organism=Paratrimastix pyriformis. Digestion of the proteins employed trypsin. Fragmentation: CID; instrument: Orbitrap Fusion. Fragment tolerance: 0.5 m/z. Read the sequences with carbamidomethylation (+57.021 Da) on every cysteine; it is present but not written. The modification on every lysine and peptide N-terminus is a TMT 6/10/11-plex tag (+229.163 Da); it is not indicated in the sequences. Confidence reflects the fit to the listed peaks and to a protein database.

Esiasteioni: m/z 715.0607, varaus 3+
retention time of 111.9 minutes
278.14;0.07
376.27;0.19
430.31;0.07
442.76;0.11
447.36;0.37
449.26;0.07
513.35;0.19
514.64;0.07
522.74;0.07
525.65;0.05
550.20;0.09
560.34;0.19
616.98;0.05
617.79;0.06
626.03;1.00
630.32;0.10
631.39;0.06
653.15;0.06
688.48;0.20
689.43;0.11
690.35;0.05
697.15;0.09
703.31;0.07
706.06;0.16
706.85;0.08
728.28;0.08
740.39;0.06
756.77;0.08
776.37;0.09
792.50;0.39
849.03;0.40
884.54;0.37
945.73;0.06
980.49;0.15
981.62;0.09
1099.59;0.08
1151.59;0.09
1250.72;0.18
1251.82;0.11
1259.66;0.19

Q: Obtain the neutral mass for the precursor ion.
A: It comes to 2142.160 Da, via (m/z − 1.00728) × 3.

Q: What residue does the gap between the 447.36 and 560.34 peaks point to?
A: A residue mass of 113.08, that of leucine or isoleucine (L/I), matches the observed gap of 112.98.

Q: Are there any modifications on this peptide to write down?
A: No, nothing to report.

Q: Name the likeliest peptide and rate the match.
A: LAVPCEEACPVGAIAK
Conf.: 99%

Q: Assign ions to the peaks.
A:
376.27: y(1)+
430.31: y(2)-NH3+
442.76: y(7)++
447.36: y(2)+
513.35: b(3)+
522.74: y(8)++
550.20: b(8)++
560.34: y(3)+
630.32: b(9)++
688.48: y(5)+
689.43: y(5)+ isotope
728.28: b(11)++
756.77: b(12)++
792.50: b(13)++
849.03: b(14)++
884.54: y(7)+
1099.59: b(8)+
1259.66: b(9)+

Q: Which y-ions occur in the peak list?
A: y1, y2, y3, y5, y7 and y8.